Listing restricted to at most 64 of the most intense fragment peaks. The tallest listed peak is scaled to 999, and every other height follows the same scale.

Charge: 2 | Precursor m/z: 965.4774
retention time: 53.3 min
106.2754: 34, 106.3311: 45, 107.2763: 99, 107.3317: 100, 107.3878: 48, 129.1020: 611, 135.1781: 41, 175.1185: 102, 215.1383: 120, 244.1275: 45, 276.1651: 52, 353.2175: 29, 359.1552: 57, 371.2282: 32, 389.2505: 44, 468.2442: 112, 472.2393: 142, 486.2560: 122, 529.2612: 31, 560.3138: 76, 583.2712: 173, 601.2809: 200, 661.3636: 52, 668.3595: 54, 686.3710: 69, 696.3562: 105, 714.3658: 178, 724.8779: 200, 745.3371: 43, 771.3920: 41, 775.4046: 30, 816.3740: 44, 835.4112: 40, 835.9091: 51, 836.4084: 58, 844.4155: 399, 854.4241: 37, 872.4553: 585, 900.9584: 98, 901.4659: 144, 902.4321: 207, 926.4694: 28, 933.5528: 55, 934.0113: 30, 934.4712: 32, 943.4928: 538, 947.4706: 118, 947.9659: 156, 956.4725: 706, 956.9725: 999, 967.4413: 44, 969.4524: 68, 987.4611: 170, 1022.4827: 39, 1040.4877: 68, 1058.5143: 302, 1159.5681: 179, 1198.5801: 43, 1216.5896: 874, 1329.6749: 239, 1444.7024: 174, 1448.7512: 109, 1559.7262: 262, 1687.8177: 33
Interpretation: EIKDDIGTDAPNTGNLTR [99%]
Modified residues: none | Molecular formula: C79H132N24O32 | Theoretical neutral mass: 1928.9439 Da | Error: -1.9 ppm | Measured neutral mass: 1928.940 Da
Marked peaks: 175.1185 = y1, 276.1651 = y2, 389.2505 = y3, 560.3138 = y5, 661.3636 = y6, 775.4046 = y7, 872.4553 = y8, 943.4928 = y9, 1159.5681 = y11, 1216.5896 = y12, 1329.6749 = y13, 1444.7024 = y14, 1559.7262 = y15, 1687.8177 = y16, 844.4155 = y16^2+, 900.9584 = y17^2+, 371.2282 = b3, 486.2560 = b4, 601.2809 = b5, 714.3658 = b6, 771.3920 = b7, 987.4611 = b9, 926.4694 = y9-NH3, 1198.5801 = y12-H2O, 835.4112 = y16-H2O^2+, 835.9091 = y16-NH3^2+, 353.2175 = b3-H2O, 468.2442 = b4-H2O, 583.2712 = b5-H2O, 696.3562 = b6-H2O, 854.4241 = b8-H2O, 969.4524 = b9-H2O, 1040.4877 = b10-H2O, 215.1383 = a2, 686.3710 = a6, 956.4725 = precursor-H2O^2+, 956.9725 = precursor-NH3^2+, 244.1275 = internal-KD, 359.1552 = internal-KDD, 472.2393 = internal-IKDD, 836.4084 = y16-NH3^2+ isotope, 901.4659 = y17^2+ isotope

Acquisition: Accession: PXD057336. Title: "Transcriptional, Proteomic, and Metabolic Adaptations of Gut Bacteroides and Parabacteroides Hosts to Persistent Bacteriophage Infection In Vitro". Digested with trypsin. Mass spectrometer Orbitrap Exploris 480, fragmentation HCD.